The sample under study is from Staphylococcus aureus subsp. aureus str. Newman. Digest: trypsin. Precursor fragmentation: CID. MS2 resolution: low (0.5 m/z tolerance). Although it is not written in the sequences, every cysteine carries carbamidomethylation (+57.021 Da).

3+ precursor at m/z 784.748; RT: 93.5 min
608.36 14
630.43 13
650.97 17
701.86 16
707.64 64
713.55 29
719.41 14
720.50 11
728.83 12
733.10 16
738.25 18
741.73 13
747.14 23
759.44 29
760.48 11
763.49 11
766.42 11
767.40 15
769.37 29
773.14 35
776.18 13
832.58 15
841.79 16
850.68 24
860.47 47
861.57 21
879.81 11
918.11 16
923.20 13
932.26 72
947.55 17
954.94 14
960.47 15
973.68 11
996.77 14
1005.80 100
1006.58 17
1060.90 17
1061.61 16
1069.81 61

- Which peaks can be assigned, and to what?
  630.43	y6
759.44	y7 +E
860.47	y8 +T
973.68	y9 +L
608.36	y11 2+ +NK
728.83	y13 2+ +QI
850.68	y15 2+ +QD
932.26	y16 2+ +Y
1005.80	y17 2+ +F
1069.81	y18 2+ +Q
747.14	b12 2+ or y19 3+
760.48	y7 isotope
861.57	y8 isotope

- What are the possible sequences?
  LTQFYQDQINKLTEANNALK [almost certain]